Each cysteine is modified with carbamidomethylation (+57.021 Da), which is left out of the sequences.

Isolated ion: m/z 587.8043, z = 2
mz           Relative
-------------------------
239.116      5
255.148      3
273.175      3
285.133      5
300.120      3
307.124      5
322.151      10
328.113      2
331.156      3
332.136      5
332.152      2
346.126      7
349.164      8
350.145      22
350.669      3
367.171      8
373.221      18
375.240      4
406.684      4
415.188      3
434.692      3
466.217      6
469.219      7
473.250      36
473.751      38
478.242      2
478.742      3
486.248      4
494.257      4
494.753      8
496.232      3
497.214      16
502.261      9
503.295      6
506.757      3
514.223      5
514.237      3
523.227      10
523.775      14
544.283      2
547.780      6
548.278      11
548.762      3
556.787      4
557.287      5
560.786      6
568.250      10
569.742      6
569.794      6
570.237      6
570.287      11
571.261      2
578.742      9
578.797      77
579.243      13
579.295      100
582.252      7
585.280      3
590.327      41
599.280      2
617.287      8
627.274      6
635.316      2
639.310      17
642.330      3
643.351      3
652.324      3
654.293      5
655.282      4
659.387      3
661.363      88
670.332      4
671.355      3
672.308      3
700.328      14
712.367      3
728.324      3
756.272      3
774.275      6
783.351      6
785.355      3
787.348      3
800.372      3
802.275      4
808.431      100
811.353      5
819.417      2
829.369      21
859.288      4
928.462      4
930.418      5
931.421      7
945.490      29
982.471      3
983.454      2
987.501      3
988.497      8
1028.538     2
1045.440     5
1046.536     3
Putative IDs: {"QTHFASQVTR": "firm"}
Modified residues: none; Molecular formula: C50H79N17O16; Error: +4.2 ppm; Matched intensity: 64%; Residues whose order the peaks leave open: V8-R10
Explained peaks: 808.431: y7 | 579.295: prec-NH3^2 | 661.363: y6 | 578.797: prec-H2O^2 | 590.327: y5 | 473.751: y8^2+i | 473.250: y8^2 | 945.490: y8 | 350.145: b3-NH3 | 497.214: b4-NH3 | 523.775: y9^2 | 568.250: b5-NH3 | 349.164: b3-H2O | 367.171: b3 | 503.295: y4 | 783.351: b7-NH3 | 557.287: a5 | 654.293: b6-H2O | 239.116: int TH | 285.133: int HF | 486.248: a4 | 655.282: b6-NH3 | 375.240: y3 | 928.462: y8-NH3 | 496.232: b4-H2O | 982.471: b9-H2O | 800.372: b7 | 672.308: b6 | 514.237: b4 | 1046.536: y9 | 585.280: b5 | 643.351: y6-H2O | 983.454: b9-NH3 | 1028.538: y9-H2O

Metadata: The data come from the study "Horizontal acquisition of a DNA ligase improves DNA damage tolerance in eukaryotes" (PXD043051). The origin of the sample is Adineta vaga. The sample: material: whole animal soluble protein extract. Cleavage enzyme: trypsin. Which instrument? timsTOF Pro.